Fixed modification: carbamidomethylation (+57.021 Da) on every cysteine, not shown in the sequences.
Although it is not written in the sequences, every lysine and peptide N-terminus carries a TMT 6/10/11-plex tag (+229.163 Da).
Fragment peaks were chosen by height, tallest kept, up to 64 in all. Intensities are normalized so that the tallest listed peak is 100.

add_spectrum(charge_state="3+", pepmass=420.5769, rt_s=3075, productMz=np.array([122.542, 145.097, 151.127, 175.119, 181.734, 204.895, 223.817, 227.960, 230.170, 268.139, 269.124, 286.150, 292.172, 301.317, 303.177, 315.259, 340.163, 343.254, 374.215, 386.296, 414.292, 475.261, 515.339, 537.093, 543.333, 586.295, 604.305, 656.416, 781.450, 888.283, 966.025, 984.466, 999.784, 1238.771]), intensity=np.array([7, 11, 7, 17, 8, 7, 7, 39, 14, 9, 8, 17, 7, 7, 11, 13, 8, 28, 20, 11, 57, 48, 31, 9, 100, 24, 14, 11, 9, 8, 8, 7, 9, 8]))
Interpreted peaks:
| m/z | ion |
|---|---|
| 175.119 | y1 |
| 230.170 | intact tag |
| 286.150 | y2-17 |
| 303.177 | y2 |
| 315.259 | a1 |
| 343.254 | b1 |
| 374.215 | y3 |
| 386.296 | a2 |
| 414.292 | b2 |
| 475.261 | y4 |
| 515.339 | a3 |
| 543.333 | b3 |
| 586.295 | y5-18 |
| 604.305 | y5 |
| 656.416 | b4 |
Possible identities:
- LAEIETAQR: 99%
Elemental formula: C51[13C]4H95N14[15N]O18 | Error: +0.4 ppm | Intensity explained: 69% | Bond coverage: 8 of 8 | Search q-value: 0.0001 | Measured neutral mass: 1258.709 Da | Residues whose order the peaks leave open: none

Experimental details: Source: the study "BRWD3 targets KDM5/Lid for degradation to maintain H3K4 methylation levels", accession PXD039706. The sample is from Drosophila melanogaster. Recorded for this sample: material: embryos; time: 18-24 h after egg laying; extract: anti-HA immunoprecipitation; mixed conditions: BRWD3-HA IP and Oregon-R control IP, 3 replicates each. The protease here was trypsin. MS instrument: Orbitrap Fusion | fragmentation: HCD.